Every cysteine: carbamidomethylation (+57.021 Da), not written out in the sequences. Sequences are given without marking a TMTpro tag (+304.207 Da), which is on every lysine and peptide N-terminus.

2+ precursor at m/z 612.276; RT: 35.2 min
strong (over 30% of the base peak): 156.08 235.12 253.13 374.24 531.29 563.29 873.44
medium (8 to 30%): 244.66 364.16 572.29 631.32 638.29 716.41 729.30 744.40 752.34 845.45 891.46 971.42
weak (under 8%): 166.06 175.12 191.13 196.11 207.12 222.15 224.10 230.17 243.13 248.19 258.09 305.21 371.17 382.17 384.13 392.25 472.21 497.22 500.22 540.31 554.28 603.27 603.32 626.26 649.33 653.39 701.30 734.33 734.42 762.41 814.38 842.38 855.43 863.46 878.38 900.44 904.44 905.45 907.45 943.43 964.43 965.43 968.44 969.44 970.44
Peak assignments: 253.13 = y2, 235.12 = y2-H2O, 873.44 = b5-H3PO4, 156.08 = y1, 563.29 = precursor-H3PO4++, 971.42 = b5, 744.40 = b4-H3PO4, 631.32 = b3-H3PO4, 752.34 = y6, 364.16 = y3-H2O, 729.30 = b3, 842.38 = b4, 500.22 = internal PCLE, 814.38 = a4, 382.17 = y3, 943.43 = a5, 305.21 = tag ion, 258.09 = internal PC, 472.21 = b1, 734.33 = y6-H2O, 603.27 = precursor-H2O++, 243.13 = internal LE, 701.30 = a3, 371.17 = internal PCL
Ranked matches:
1. S(ph)PCLEPH - confident
Modifications: phosphorylation on S1; Chemical formula: C43[13C]7H80N11[15N]2O18PS; Calculated monoisotopic mass: 1222.5378 Da; Bond coverage: 5 of 6; Neutral mass: 1222.537 Da; Specificity: one end was not made by the enzyme; Residues the ladder does not order: P2-C3

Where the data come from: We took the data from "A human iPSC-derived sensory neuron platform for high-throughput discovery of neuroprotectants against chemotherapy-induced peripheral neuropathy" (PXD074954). The biological material was derived from Homo sapiens. Sample conditions: run type: fraction series; extract: Fe-NTA phosphopeptide enrichment; fraction: 7. Digestion was done with trypsin. Instrument used: Orbitrap Ascend. Fragmentation used: HCD.